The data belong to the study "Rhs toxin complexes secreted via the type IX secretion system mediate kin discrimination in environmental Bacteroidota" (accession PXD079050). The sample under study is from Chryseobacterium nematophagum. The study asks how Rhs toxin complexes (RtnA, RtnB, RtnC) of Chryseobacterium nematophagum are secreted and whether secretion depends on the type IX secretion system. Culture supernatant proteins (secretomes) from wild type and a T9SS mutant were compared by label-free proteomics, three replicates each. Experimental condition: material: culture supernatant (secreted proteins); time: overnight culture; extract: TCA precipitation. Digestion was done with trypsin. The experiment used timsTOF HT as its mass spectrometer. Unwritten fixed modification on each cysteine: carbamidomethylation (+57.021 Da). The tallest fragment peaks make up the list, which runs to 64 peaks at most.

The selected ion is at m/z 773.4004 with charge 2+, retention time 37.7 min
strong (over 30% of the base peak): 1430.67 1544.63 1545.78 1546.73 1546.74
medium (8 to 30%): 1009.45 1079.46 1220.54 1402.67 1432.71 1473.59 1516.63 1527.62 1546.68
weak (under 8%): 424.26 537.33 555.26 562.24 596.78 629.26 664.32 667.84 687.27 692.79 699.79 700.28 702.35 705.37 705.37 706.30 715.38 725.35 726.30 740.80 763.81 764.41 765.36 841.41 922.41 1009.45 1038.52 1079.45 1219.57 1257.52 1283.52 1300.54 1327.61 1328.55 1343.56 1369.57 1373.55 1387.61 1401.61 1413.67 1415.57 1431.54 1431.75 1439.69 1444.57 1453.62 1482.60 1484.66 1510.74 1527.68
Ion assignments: 1545.78 precursor, 1432.71 y14, 1009.45 y10, 922.41 y9, 1219.57 y12-NH3, 705.37 y7, 841.41 b8, 537.33 b5, 424.26 b4
ID: IPVNISGCPGGFTAR
Certainty: 0.90
Modifications: only the fixed ones; Mass error: +6.0 ppm; Explained intensity: 21%; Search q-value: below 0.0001; Neutral mass: 1544.786 Da; Residues whose order the peaks leave open: P2-N4, G7-C8, P9-R15